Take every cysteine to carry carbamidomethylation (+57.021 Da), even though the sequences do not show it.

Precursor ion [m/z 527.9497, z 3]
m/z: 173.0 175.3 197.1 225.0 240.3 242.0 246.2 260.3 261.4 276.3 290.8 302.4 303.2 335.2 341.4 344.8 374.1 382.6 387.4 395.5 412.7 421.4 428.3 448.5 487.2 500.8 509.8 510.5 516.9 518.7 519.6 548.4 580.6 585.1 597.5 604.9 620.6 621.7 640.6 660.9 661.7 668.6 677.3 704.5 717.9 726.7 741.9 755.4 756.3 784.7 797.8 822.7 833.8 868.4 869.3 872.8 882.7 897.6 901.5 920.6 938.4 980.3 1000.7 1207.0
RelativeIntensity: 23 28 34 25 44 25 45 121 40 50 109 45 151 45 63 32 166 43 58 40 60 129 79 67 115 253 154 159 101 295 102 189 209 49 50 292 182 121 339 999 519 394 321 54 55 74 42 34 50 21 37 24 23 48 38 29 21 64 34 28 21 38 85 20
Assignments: y1 at 175.3; y2 at 246.2; y3 at 303.2; y4 at 374.1; y5 at 487.2; y9++ at 428.3; b8++ at 412.7; b11++ at 548.4; b12++ at 604.9; b13++ at 640.6; b14++ at 668.6
What it could be:
* RLEAEAGPAGE[+14.0157]LAGAR - probable, 85%
Chemical formula: C66H112N22O23
Theoretical neutral mass: 1580.8271 Da
Explained intensity: 26%
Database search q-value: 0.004
Protein match: Protein FAM83H (FAM83H, Q6ZRV2)
Location: 379-394
Species: Homo sapiens
Measured neutral mass: 1580.827 Da
Residues whose order the peaks leave open: R1-G7, A9-E11

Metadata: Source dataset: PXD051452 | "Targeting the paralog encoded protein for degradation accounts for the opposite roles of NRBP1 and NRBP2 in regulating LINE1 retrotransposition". Species: Homo sapiens. The study asks how the paralogous pseudokinases NRBP1 and NRBP2 regulate LINE1 retrotransposition. Endogenous NRBP1/2 was immunoprecipitated from MCF-7 cells with an antibody recognising both proteins and compared with a normal rabbit IgG control, in three replicates, to define the interactome. Conditions of this sample: strain: MCF-7; material: cells; extract: immunoprecipitate, in-gel trypsin digest. The sample was digested using trypsin. Expect fragment mass errors of up to 0.5 m/z.